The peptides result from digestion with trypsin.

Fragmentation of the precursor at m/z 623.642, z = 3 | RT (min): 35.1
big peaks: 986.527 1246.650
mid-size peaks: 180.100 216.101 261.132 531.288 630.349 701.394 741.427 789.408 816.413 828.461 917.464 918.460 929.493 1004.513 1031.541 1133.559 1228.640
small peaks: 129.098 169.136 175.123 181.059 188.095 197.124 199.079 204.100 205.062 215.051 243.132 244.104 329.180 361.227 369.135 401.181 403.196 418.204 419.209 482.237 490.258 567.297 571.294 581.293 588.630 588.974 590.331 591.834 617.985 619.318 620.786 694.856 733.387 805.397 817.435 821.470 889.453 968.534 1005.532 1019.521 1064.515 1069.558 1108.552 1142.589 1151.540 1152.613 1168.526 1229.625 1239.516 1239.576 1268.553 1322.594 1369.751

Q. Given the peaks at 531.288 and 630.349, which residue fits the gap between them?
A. The two peaks differ by 99.061; this matches valine (V), residue mass 99.068.

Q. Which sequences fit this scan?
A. AC(+57.02)HLVHSFTDAVIQDR
How sure: 99%

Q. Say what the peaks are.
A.
369.135 b3
401.181 y3-NH3
403.196 b7++
418.204 y3
531.288 y4
581.293 b5
630.349 y5
701.394 y6
816.413 y7
917.464 y8
1133.559 y10-H2O
1168.526 b10
1239.576 b11

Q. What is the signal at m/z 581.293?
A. m/z 581.293 is labelled b5, which refers to the first 5 residues (ACHLV), charge 1+.